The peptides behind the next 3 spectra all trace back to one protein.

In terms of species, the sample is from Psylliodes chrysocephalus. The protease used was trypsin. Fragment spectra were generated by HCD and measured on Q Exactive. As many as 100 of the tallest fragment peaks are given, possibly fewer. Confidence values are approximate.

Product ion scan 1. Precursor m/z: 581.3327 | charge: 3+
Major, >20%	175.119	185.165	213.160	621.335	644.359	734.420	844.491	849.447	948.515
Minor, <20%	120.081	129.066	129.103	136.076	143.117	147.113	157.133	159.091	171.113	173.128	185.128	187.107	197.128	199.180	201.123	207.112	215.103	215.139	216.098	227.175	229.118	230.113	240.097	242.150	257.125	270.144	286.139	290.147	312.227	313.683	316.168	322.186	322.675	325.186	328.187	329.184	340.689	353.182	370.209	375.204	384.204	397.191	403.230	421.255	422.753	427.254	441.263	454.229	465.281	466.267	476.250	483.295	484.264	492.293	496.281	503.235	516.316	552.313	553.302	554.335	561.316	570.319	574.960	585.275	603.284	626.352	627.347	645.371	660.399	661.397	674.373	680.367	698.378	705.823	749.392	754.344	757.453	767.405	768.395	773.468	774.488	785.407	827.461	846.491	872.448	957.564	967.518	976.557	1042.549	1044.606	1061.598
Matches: {"QQLLSQSLSLQLLDR": "99%"}
Assigned peaks:
mz,ion
175.119,y1
240.097,b2-NH3
257.125,b2
290.147,y2
313.683,y5-H2O++
329.184,LSQ internal
353.182,b3-NH3
370.209,b3
403.230,y3
422.753,y7++
465.281,b4-H2O
466.267,b4-NH3
483.295,b4
516.316,y4
552.313,b5-H2O
553.302,b5-NH3
570.319,b5
621.335,y11-H2O++
626.352,y5-H2O
627.347,y5-NH3
680.367,b6-H2O
698.378,b6
734.420,y13-H2O++
757.453,y6
767.405,b7-H2O
768.395,b7-NH3
785.407,b7
827.461,y7-NH3
844.491,y7
957.564,y8
967.518,b9-H2O
1044.606,y9

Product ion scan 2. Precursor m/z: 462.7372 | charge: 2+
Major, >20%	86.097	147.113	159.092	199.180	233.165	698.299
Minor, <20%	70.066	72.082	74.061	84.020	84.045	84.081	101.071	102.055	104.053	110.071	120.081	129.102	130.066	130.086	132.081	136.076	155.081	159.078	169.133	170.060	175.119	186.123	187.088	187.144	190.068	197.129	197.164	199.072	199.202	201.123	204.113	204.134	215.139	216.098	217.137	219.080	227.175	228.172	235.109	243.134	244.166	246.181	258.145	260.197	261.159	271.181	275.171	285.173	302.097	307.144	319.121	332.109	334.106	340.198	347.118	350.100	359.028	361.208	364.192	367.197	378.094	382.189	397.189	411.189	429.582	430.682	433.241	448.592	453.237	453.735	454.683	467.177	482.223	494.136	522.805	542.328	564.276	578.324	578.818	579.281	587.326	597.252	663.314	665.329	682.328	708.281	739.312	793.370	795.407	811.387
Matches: {"LLTDDYGK": "99%"}
Assigned peaks:
mz,ion
74.061,immonium T
84.081,immonium K-NH3
86.097,immonium L/I
129.102,y1-H2O
130.086,y1-NH3
136.076,immonium Y
147.113,y1
186.123,y2-H2O
187.144,LT-CO internal
197.129,LT-H2O internal
199.180,a2
204.134,y2
215.139,LT internal
227.175,b2
332.109,TDD internal
367.197,y3
397.189,y7-H2O++
453.735,precursor-H2O++
482.223,y4
597.252,y5
698.299,y6
793.370,y7-H2O
811.387,y7

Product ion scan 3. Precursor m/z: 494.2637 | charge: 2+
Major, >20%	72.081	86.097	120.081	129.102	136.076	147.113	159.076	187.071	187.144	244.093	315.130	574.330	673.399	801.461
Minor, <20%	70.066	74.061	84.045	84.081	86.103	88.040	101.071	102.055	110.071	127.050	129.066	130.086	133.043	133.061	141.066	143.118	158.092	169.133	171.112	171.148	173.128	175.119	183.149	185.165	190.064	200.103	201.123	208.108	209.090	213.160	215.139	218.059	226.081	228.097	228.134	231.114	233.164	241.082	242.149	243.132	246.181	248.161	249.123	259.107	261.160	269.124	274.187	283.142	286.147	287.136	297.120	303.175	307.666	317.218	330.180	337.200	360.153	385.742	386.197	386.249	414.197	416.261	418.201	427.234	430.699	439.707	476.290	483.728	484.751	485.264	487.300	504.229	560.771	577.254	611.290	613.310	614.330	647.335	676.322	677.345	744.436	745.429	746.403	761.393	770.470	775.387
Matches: {"DAGAVSALQR": "99%"}
Assigned peaks:
mz,ion
72.081,immonium V
84.045,immonium Q-NH3
86.097,immonium L/I
88.040,a1
101.071,immonium Q
129.066,AG internal
143.118,AV-CO internal
158.092,y1-NH3
159.076,a2
171.112,AV internal
175.119,y1
187.071,b2
200.103,AGA internal
226.081,b3-H2O
228.134,GAV internal
242.149,LQ internal
244.093,b3
286.147,y2-NH3
287.136,a4
297.120,b4-H2O
303.175,y2
315.130,b4
337.200,y6++
414.197,b5
416.261,y3
485.264,precursor-H2O++
487.300,y4
574.330,y5
673.399,y6
744.436,y7
801.461,y8

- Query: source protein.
  Spectrin beta chain (PSYICH_LOCUS1264, A0A9P0CIG6).